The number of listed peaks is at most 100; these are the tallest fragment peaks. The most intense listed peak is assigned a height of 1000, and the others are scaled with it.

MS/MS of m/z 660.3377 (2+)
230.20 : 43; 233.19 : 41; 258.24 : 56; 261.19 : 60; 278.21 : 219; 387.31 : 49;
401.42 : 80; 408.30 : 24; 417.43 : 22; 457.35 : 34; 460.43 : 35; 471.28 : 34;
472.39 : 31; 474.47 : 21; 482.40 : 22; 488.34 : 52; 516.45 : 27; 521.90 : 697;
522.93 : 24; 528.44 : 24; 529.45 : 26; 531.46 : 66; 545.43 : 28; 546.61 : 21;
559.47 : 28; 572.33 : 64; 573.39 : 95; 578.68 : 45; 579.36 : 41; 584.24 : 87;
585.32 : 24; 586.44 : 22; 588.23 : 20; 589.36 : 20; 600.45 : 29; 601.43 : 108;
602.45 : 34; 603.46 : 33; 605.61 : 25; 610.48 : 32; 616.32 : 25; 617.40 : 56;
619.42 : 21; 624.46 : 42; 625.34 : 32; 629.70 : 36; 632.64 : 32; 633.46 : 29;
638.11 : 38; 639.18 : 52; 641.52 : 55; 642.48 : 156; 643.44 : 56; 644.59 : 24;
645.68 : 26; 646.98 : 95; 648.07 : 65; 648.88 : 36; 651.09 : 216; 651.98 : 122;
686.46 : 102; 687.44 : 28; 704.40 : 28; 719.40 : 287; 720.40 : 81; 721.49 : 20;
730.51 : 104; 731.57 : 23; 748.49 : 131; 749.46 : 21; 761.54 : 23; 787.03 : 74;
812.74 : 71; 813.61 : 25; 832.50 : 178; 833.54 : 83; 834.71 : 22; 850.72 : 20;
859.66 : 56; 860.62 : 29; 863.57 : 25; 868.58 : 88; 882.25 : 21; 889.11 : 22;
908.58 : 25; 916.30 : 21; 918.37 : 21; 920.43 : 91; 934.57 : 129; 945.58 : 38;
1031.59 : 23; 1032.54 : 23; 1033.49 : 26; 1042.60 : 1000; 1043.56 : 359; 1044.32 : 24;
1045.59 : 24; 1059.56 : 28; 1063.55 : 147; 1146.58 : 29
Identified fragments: 1042.60 y8, 521.90 y8++, 1043.56 y8 iso1, 719.40 y5, 278.21 b2, 832.50 y6, 748.49 b6, 601.43 b5, 730.51 b6-H2O, 573.39 a5, 833.54 y6 iso1, 720.40 y5 iso1, 572.33 y4, 261.19 b2-NH3, 488.34 b4, 945.58 y7, 471.28 b4-NH3, 457.35 y3, 602.45 b5 iso1, 863.57 b7, 731.57 b6-H2O iso1, 749.46 b6 iso1
Sequence: YNPLIFDYFK 0.99
Mods: none; Elemental formula: C67H90N12O16; Precursor mass error: +0.8 ppm; Matched intensity: 52%; Bond coverage: 6 of 9; Order not shown by the fragments: Y1-N2, Y8-K10

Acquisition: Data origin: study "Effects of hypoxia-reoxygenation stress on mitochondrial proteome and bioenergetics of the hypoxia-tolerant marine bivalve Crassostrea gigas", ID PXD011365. Sample species: Magallana gigas. Conditions of this sample: material: gill mitochondria; extract: phosphoprotein-enriched mitochondrial proteins. The protease here was trypsin. MS2 resolution: low (0.5 m/z tolerance).